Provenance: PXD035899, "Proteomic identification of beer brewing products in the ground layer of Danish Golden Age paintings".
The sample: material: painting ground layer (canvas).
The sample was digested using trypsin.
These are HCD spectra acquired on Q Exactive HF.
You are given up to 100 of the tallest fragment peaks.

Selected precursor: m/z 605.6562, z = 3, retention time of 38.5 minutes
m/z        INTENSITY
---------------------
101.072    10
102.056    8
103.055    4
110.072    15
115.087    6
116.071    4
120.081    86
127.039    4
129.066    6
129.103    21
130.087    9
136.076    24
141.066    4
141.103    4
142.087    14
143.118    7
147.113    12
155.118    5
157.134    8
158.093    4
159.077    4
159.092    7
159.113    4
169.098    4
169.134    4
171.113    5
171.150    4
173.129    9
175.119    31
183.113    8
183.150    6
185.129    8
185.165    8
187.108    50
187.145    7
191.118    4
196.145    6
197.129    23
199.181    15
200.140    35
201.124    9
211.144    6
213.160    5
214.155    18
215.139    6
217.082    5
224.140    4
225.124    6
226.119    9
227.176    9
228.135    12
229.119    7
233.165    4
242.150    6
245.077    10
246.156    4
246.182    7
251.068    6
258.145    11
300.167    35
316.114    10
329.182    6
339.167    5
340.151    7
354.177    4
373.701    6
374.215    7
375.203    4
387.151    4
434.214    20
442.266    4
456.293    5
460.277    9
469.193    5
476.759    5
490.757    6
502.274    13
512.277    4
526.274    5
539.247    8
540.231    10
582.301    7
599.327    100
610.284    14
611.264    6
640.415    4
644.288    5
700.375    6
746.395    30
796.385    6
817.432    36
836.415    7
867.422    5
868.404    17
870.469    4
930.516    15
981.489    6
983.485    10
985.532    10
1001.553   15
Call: QLDEAAK(+58.01)ALAFPQQAR (confidence 75%)
Neutral mass: 1813.947 Da
Labelled peaks:
| m/z | ion |
|---|---|
| 175.12 | y1 |
| 246.16 | y2 |
| 374.22 | y3 |
| 502.27 | y4 |
| 599.33 | y5 |
| 300.17 | y5 2+ |
| 746.40 | y6 |
| 373.70 | y6 2+ |
| 817.43 | y7 |
| 930.52 | y8 |
| 1001.55 | y9 |
| 242.15 | b2 |
| 158.09 | y1-NH3 |
| 582.30 | y5-NH3 |
| 224.14 | b2-H2O |
| 225.12 | b2-NH3 |
| 339.17 | b3-H2O |
| 340.15 | b3-NH3 |
| 469.19 | b4-NH3 |
| 539.25 | b5-H2O |
| 540.23 | b5-NH3 |
| 610.28 | b6-H2O |
| 611.26 | b6-NH3 |
| 796.39 | b7-H2O |
| 867.42 | b8-H2O |
| 868.40 | b8-NH3 |
| 434.21 | b8-H2O 2+ |
| 981.49 | b9-NH3 |
| 490.76 | b9-H2O 2+ |
| 526.27 | b10-H2O 2+ |
| 101.07 | a1 |
| 214.16 | a2 |
| 329.18 | a3 |
| 157.13 | int. AL-CO |
| 185.13 | int. AL |
| 201.12 | int. LD-CO |
| 217.08 | int. DE-CO |
| 226.12 | int. PQ |
| 229.12 | int. LD |
| 245.08 | int. DE |
| 258.15 | int. AK(+58.01) |
| 316.11 | int. DEA |
| 354.18 | int. PQQ |
| 387.15 | int. DEAA |
| 442.27 | int. AK(+58.01)AL |
| 102.06 | imm(E) |
| 120.08 | imm(F) |